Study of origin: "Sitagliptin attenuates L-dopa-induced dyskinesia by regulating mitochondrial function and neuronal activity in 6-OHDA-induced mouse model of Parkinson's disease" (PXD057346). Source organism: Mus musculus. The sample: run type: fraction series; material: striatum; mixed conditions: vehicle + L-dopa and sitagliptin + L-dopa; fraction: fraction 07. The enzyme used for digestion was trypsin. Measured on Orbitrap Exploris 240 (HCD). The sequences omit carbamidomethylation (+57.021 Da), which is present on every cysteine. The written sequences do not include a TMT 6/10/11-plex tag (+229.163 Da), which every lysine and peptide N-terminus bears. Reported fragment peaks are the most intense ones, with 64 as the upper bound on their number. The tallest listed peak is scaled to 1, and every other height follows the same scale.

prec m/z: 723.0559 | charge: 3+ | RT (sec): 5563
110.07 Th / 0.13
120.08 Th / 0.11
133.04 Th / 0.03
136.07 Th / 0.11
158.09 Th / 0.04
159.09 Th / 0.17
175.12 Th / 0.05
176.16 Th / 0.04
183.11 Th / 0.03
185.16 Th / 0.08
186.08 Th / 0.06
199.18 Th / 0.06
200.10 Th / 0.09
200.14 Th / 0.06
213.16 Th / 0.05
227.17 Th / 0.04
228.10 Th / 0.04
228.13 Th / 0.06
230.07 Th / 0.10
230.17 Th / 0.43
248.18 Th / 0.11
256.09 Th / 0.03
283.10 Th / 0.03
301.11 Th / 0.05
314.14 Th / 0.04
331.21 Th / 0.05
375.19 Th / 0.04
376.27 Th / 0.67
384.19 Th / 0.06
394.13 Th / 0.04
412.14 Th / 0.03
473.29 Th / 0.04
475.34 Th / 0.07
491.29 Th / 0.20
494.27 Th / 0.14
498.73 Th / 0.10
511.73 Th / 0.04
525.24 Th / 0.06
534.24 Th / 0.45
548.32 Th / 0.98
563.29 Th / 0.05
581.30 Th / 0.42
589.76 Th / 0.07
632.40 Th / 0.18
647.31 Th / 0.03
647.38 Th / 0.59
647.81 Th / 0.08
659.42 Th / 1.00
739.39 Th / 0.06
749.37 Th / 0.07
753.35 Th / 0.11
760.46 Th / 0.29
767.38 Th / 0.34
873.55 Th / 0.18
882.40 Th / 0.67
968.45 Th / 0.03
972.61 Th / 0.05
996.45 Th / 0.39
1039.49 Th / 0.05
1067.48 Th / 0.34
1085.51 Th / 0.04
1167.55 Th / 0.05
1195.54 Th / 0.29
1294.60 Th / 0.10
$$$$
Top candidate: TYSWDNAQVLLVGN[+0.9840]K [medium, 80%]; alternatively TYSWDNAQVILVGN[+0.9840]K [very low, 20%]
Marked peaks (best match): imm. Y = 136.07 | int(NA-CO) = 158.09 | imm. W = 159.09 | int(VL-CO) = 185.16 | int(NA) = 186.08 | int(LL-CO) = 199.18 | int(AQ) = 200.10 | int(QV-CO) = 200.14 | int(VL) = 213.16 | int(LL) = 227.17 | int(QV) = 228.13 | int(DN) = 230.07 | whole tag = 230.17 | int(DNA) = 301.11 | int(NAQ) = 314.14 | b1 = 331.21 | y1 = 376.27 | y2-H2O = 473.29 | y2 = 491.29 | b2 = 494.27 | y3 = 548.32 | b3-H2O = 563.29 | b3 = 581.30 | y4 = 647.38 | a4 = 739.39 | b4-H2O = 749.37 | y5 = 760.46 | b4 = 767.38 | y6 = 873.55 | b5 = 882.40 | a6 = 968.45 | y7 = 972.61 | b6 = 996.45 | a7 = 1039.49 | b7 = 1067.48 | a8 = 1167.55 | b8 = 1195.54 | b9 = 1294.60